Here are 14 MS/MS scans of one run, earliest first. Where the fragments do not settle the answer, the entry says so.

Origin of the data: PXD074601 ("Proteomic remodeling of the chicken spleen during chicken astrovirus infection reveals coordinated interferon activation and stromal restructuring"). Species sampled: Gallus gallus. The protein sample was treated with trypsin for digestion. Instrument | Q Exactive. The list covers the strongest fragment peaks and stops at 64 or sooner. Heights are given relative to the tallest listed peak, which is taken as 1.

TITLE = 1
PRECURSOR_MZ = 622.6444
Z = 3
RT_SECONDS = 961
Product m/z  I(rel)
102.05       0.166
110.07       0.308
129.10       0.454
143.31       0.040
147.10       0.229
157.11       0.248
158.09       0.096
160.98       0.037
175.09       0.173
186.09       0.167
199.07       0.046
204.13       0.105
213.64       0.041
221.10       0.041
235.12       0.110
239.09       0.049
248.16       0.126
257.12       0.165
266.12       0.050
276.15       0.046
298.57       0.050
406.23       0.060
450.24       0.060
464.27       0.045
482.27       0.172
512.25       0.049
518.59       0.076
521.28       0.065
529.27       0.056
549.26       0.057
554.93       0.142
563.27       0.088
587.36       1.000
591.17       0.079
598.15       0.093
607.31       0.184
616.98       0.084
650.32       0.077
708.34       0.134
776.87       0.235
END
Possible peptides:
1) ALQHAETSSESNKPHTK selected as M+1 (0.90)
Chemical formula: C77H125N25O29
Neutral mass: 1864.911 Da (M+1 peak)
Labelled peaks:
mz,ion
482.27,y4+
406.23,y7++
708.34,y13++
776.87,y14++
450.24,b4+
521.28,b5+
650.32,b6+
464.27,y4-H2O+
549.26,y10-NH3++
102.05,immonium E
110.07,immonium H

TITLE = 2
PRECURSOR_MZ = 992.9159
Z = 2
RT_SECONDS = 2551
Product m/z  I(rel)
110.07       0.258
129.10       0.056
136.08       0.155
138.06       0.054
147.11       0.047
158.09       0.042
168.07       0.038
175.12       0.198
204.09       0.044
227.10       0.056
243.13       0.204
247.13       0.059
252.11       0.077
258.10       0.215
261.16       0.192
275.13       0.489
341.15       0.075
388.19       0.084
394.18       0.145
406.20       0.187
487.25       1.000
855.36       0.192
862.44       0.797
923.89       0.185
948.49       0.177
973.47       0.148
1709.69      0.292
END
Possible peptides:
1) HHHSGC(mmts)SGSADPAEYNLR selected as M+1 (0.60)
2) other (0.40)
Neutral mass: 1983.817 Da (M+1 peak)
Labelled peaks:
mz,ion
175.12,y1+
862.44,y7+
1709.69,y16+
855.36,y16++
923.89,y17++
275.13,b2+
158.09,y1-NH3+
394.18,b3-H2O+
247.13,a2+
110.07,immonium H
136.08,immonium Y

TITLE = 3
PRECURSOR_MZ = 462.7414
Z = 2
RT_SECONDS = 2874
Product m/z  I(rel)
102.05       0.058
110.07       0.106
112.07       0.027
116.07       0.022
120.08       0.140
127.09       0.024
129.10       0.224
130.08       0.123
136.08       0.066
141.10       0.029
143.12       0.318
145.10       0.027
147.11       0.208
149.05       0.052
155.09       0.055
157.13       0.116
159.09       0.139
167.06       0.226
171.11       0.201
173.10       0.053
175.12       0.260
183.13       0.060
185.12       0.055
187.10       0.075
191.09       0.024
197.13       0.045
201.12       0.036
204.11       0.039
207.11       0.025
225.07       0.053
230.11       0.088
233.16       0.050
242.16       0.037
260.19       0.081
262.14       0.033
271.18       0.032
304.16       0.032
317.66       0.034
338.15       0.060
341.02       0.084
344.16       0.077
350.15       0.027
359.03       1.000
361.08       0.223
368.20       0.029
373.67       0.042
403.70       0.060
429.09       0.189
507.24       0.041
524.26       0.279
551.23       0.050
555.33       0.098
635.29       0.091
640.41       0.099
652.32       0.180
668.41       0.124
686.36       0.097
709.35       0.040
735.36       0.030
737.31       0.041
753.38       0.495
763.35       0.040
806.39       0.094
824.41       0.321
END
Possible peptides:
1) VATQYWR selected as M+1 (0.99)
Chemical formula: C43H62N12O11
Neutral mass: 923.468 Da (M+1 peak)
Labelled peaks:
mz,ion
175.12,y1+
524.26,y3+
652.32,y4+
753.38,y5+
824.41,y6+
171.11,b2+
507.24,y3-NH3+
635.29,y4-NH3+
735.36,y5-H2O+
806.39,y6-H2O+
403.70,y6-H2O++
143.12,a2+
136.08,immonium Y
159.09,immonium W

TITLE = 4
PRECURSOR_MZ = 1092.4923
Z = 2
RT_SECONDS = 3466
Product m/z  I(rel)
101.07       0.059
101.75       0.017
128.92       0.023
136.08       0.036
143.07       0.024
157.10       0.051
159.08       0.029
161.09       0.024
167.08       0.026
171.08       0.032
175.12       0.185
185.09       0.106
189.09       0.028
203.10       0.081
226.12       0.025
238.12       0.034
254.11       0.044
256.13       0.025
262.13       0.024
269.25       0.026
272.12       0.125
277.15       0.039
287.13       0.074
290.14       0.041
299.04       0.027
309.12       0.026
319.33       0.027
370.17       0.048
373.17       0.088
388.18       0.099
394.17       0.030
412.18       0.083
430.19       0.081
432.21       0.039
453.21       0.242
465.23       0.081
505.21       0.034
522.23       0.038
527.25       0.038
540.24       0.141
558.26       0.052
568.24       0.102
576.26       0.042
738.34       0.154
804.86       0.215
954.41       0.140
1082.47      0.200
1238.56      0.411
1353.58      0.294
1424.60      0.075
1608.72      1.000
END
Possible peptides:
1) STTTGQPSAN(deam)GVQSEGLDYDR (0.90)
Chemical formula: C88H138N26O39
Neutral mass: 2182.970 Da
Labelled peaks:
mz,ion
175.12,y1+
290.14,y2+
453.21,y3+
568.24,y4+
738.34,y6+
954.41,y8+
1082.47,y9+
1238.56,y11+
1353.58,y12+
1608.72,y15+
804.86,y15++
189.09,b2+
576.26,b6+
171.08,b2-H2O+
272.12,b3-H2O+
373.17,b4-H2O+
430.19,b5-H2O+
558.26,b6-H2O+
161.09,a2+
157.10,int GV
159.08,int TG
167.08,int PS-H2O
185.09,int PS
203.10,int TT
226.12,int QP
238.12,int PSA-H2O
256.13,int PSA
287.13,int TGQ
370.17,int GQPS
388.18,int TTGQ
527.25,int PSAN(deam)GV
136.08,immonium Y

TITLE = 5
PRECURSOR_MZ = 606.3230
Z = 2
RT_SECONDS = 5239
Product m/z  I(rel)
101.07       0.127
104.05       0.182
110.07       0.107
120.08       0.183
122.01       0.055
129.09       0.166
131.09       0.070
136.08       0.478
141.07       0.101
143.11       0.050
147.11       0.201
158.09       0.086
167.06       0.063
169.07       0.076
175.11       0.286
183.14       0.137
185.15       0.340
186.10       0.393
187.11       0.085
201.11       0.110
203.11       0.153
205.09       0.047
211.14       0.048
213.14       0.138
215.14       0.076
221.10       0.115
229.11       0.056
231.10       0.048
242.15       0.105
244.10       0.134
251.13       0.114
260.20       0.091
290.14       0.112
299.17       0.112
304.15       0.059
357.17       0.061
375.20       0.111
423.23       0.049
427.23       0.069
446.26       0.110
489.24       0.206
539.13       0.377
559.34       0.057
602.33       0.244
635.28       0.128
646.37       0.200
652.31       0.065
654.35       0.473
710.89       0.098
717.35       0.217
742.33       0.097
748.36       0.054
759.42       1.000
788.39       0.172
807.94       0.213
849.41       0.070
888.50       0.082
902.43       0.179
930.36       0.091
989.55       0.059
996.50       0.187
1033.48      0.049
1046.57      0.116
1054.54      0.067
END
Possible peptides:
1) YGTELSIGELK selected as M+2 (0.90)
Chemical formula: C54H88N12O19
Neutral mass: 1210.631 Da (M+2 peak)
Labelled peaks:
mz,ion
260.20,y2+
446.26,y4+
559.34,y5+
646.37,y6+
888.50,y8+
989.55,y9+
1046.57,y10+
136.08,immonium Y

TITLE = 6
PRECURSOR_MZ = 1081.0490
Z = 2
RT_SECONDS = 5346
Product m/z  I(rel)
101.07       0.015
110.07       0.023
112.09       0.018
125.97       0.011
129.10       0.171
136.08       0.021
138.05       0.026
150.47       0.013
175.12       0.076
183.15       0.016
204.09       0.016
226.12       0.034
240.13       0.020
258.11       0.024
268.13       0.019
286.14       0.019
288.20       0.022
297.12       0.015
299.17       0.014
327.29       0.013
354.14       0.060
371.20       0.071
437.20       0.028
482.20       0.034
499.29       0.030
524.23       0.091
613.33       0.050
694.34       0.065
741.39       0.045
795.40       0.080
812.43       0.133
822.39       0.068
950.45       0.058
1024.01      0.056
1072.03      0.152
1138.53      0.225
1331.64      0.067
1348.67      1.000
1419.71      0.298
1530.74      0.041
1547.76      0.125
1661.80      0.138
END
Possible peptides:
1) LKEQNQAPISTQQGLSLC(mmts)R selected as M+1 (0.99)
Chemical formula: C89H154N28O30S2
Neutral mass: 2160.083 Da (M+1 peak)
Labelled peaks:
mz,ion
175.12,y1+
437.20,y3+
524.23,y4+
694.34,y6+
822.39,y7+
950.45,y8+
1138.53,y10+
1348.67,y12+
1419.71,y13+
1547.76,y14+
1661.80,y15+
1024.01,y18++
499.29,b4+
613.33,b5+
741.39,b6+
812.43,b7+
1331.64,y12-NH3+
1530.74,y14-NH3+
795.40,b7-NH3+
1072.03,precursor-NH3++
258.11,int EQ
299.17,int QGL
101.07,immonium Q
112.09,immonium R-NH3

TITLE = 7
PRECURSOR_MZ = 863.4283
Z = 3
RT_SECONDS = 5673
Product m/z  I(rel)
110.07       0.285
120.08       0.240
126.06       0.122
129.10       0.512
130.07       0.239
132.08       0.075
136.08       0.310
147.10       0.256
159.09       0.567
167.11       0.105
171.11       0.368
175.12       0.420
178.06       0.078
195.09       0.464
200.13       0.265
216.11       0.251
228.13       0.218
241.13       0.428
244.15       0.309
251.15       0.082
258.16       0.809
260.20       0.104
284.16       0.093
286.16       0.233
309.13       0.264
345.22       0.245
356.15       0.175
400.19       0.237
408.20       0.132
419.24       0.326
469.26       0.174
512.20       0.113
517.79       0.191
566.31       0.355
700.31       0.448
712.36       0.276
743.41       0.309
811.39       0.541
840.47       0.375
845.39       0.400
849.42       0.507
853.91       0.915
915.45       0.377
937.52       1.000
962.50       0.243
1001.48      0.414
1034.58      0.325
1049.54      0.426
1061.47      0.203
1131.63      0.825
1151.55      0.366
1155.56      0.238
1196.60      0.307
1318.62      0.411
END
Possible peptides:
1) WVNLDEPEEESKPPPPPPTGFPK selected as M+1 (0.90)
Chemical formula: C120H175N27O37
Neutral mass: 2587.263 Da (M+1 peak)
Labelled peaks:
mz,ion
743.41,y7+
840.47,y8+
937.52,y9+
469.26,y9++
1034.58,y10+
517.79,y10++
1131.63,y11+
566.31,y11++
1151.55,y21++
286.16,b2+
400.19,b3+
129.10,y1-H2O+
258.16,a2+
356.15,int EPE
700.31,int PEEESK
120.08,immonium F
159.09,immonium W

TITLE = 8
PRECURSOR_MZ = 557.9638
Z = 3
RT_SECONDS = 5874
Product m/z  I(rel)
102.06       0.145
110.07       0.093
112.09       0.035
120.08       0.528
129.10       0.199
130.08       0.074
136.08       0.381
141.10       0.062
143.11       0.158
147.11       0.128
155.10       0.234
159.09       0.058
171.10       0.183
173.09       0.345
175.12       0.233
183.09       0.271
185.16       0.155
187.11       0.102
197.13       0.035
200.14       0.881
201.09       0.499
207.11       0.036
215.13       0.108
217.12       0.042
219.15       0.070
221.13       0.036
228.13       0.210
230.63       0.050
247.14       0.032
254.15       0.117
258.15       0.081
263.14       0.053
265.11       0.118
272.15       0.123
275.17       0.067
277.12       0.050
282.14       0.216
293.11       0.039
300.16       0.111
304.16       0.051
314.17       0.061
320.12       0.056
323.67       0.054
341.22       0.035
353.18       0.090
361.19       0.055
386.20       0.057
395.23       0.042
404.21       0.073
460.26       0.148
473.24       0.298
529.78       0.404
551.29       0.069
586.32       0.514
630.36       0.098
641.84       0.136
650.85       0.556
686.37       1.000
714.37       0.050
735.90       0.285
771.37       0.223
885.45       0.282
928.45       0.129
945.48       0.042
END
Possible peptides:
1) EAVAEILGIEADRER selected as M+1 (0.99)
Chemical formula: C70H119N21O26
Neutral mass: 1670.870 Da (M+1 peak)
Labelled peaks:
mz,ion
175.12,y1+
304.16,y2+
460.26,y3+
230.63,y3++
323.67,y5++
945.48,y8+
473.24,y8++
529.78,y9++
586.32,y10++
650.85,y11++
686.37,y12++
735.90,y13++
300.16,b3+
928.45,y8-NH3+
641.84,y11-H2O++
282.14,b3-H2O+
353.18,b4-H2O+
102.06,a1+
173.09,a2+
314.17,int AEI
112.09,immonium R-NH3

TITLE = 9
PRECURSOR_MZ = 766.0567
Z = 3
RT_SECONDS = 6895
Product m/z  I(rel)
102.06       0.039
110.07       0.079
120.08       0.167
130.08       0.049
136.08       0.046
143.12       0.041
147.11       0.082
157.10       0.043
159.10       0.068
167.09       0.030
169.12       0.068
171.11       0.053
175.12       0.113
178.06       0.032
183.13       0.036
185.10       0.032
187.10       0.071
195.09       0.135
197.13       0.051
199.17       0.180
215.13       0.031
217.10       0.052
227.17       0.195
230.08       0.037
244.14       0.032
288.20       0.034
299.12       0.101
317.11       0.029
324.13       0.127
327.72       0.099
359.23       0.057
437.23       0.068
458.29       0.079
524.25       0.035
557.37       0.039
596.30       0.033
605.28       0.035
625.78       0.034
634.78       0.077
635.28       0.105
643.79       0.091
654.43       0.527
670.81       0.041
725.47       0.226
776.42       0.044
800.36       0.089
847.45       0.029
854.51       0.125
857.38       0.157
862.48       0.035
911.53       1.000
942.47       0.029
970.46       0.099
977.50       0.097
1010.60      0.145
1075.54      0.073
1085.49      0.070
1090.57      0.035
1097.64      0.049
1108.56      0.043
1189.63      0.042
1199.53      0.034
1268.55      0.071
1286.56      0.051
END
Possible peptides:
1) GHELSEFGLDNSVGEAPVVAIR (0.99)
Chemical formula: C100H158N28O34
Neutral mass: 2295.148 Da
Labelled peaks:
mz,ion
175.12,y1+
288.20,y2+
557.37,y5+
654.43,y6+
327.72,y6++
725.47,y7+
854.51,y8+
911.53,y9+
1010.60,y10+
1097.64,y11+
195.09,b2+
324.13,b3+
524.25,b5+
800.36,b7+
857.38,b8+
970.46,b9+
1085.49,b10+
1199.53,b11+
1286.56,b12+
643.79,b12++
635.28,b6-H2O+
1268.55,b12-H2O+
634.78,b12-H2O++
167.09,a2+
942.47,a9+
197.13,int PV
102.06,immonium E
110.07,immonium H
120.08,immonium F

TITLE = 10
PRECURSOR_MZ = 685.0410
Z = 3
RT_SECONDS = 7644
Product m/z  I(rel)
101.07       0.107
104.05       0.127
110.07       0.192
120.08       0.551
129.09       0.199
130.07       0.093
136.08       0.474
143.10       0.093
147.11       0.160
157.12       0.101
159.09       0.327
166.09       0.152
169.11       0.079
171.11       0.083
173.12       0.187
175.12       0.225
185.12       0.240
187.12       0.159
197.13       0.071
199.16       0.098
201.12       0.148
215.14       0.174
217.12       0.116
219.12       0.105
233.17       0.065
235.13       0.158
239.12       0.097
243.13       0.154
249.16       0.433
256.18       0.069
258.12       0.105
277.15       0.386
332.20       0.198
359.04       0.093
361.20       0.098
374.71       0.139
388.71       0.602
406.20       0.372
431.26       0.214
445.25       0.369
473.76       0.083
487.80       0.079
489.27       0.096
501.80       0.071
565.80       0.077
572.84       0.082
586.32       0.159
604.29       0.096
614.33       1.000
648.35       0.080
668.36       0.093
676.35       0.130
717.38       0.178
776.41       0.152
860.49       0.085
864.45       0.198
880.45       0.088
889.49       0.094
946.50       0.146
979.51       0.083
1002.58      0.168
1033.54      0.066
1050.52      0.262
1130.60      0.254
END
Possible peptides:
1) VRPHTGQLLWFLDEAAAK selected as M+1 (0.99)
Chemical formula: C95H146N26O25
Neutral mass: 2052.101 Da (M+1 peak)
Labelled peaks:
mz,ion
489.27,y5+
604.29,y6+
717.38,y7+
864.45,y8+
1050.52,y9+
256.18,b2+
648.35,b6+
776.41,b7+
388.71,b7++
889.49,b8+
445.25,b8++
1002.58,b9+
501.80,b9++
668.36,b11++
201.12,y2-NH3+
120.08,b2-NH3++
586.32,b10-NH3++
101.07,immonium Q
110.07,immonium H
159.09,immonium W

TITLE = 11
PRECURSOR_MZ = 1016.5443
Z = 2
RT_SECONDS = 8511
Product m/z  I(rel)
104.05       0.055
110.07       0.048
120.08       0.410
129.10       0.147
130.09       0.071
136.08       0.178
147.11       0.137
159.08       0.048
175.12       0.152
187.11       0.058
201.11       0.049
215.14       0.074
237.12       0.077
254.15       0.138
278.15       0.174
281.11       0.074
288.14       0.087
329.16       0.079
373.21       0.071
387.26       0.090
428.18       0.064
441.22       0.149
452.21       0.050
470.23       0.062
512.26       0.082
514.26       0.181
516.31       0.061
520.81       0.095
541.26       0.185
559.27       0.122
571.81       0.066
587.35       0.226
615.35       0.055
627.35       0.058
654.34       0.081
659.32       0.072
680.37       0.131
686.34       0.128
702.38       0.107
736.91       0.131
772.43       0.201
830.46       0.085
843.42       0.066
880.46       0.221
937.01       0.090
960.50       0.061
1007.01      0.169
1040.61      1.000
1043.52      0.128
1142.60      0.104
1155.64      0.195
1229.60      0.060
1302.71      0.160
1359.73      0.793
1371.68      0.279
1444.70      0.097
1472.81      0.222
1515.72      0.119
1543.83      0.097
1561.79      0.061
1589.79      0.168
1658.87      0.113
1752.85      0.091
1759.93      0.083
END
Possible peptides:
1) GTITDALGFDPLKDAEVLR selected as M+1 (0.99)
Chemical formula: C90H147N23O30
Neutral mass: 2031.074 Da (M+1 peak)
Labelled peaks:
mz,ion
175.12,y1+
587.35,y5+
702.38,y6+
1040.61,y9+
520.81,y9++
1155.64,y10+
1302.71,y11+
1359.73,y12+
680.37,y12++
1472.81,y13+
736.91,y13++
1543.83,y14+
772.43,y14++
1658.87,y15+
1759.93,y16+
880.46,y16++
937.01,y17++
373.21,b4+
559.27,b6+
254.15,b3-H2O+
470.23,b5-H2O+
541.26,b6-H2O+
654.34,b7-H2O+
215.14,int TI
120.08,immonium F

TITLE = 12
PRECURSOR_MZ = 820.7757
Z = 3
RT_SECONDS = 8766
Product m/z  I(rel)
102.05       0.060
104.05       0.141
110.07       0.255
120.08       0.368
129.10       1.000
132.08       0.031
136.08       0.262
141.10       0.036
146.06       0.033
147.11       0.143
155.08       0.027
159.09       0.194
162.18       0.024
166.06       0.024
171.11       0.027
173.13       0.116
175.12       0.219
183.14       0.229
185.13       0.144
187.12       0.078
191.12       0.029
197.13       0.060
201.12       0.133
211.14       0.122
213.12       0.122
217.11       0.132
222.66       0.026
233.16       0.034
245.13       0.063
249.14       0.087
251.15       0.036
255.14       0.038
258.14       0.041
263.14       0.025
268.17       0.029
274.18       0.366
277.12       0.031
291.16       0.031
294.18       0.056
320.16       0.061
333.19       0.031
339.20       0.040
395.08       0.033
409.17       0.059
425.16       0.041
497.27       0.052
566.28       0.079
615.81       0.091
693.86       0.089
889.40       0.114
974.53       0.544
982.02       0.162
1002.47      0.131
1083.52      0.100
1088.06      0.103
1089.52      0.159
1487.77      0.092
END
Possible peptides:
1) GVKPDPLQHWEVVPIEVFDVR selected as M+1 (0.35)
2) other (0.65)
Neutral mass: 2459.305 Da (M+1 peak)
Labelled peaks:
mz,ion
175.12,y1+
974.53,y8+
1487.77,y12+
982.02,y16++
1088.06,y18++
497.27,b5+
249.14,b5++
693.86,b12++
268.17,b3-NH3+
129.10,a2+
197.13,int VP
211.14,int PL
339.20,int PLQ
102.05,immonium E
110.07,immonium H
120.08,immonium F
159.09,immonium W

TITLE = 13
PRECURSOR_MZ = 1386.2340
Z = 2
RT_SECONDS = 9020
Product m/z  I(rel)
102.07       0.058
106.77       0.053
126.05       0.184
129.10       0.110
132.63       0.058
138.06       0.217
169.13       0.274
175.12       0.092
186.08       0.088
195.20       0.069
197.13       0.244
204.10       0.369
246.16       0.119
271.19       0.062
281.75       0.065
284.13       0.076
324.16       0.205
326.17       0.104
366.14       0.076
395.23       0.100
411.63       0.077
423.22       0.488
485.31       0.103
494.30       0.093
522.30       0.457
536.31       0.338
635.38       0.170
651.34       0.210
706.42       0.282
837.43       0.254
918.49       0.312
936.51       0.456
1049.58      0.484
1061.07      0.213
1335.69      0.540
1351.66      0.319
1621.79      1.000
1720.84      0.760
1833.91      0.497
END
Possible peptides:
1) VPPEVIDSVIVGNVMQSSPDAIYIAR selected as M+2 (0.99)
Chemical formula: C123H201N31O39S
Neutral mass: 2770.453 Da (M+2 peak)
Labelled peaks:
mz,ion
175.12,y1+
246.16,y2+
706.42,y6+
918.49,y8+
1351.66,y12+
1621.79,y15+
1720.84,y16+
1335.69,y25++
197.13,b2+
423.22,b4+
522.30,b5+
635.38,b6+
837.43,b8+
936.51,b9+
1049.58,b10+
1833.91,b18-H2O+
169.13,a2+
395.23,a4+
494.30,a5+
284.13,int PDA
324.16,int PPE
326.17,int PEV
536.31,int PPEVI
651.34,int PPEVID

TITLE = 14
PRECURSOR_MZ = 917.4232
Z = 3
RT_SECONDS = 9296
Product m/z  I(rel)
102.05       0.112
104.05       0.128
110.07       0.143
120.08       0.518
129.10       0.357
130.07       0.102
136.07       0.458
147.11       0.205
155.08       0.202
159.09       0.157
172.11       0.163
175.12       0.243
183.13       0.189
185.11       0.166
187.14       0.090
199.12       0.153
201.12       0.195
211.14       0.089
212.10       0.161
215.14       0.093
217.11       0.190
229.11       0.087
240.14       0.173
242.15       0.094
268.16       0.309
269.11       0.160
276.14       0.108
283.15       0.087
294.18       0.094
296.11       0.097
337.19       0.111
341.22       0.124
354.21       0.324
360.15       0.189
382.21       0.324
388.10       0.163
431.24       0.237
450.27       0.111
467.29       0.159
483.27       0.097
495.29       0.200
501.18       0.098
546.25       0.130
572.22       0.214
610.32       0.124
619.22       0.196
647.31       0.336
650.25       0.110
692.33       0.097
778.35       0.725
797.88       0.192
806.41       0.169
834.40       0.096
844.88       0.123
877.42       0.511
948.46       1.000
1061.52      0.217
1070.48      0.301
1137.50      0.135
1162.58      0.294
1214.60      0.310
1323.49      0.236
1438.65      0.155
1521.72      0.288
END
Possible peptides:
1) GGPGLLDPC(mmts)EKDPFDTLAVMTDQQR selected as M+1 (0.50)
2) GGPGILDPC(mmts)EKDPFDTLAVMTDQQR selected as M+1 (0.50)
Leucine and isoleucine cannot be told apart here.
Neutral mass: 2749.248 Da (M+1 peak)
Labelled peaks, assuming the first:
mz,ion
175.12,y1+
431.24,y3+
647.31,y5+
778.35,y6+
877.42,y7+
948.46,y8+
1162.58,y10+
1521.72,y13+
1070.48,y18++
212.10,b3+
382.21,b5+
495.29,b6+
610.32,b7+
844.88,b16++
354.21,a5+
155.08,int GP
187.14,int TL-CO
215.14,int TL
360.15,int DPF
619.22,int PC(mmts)EKD
102.05,immonium E
104.05,immonium M
120.08,immonium F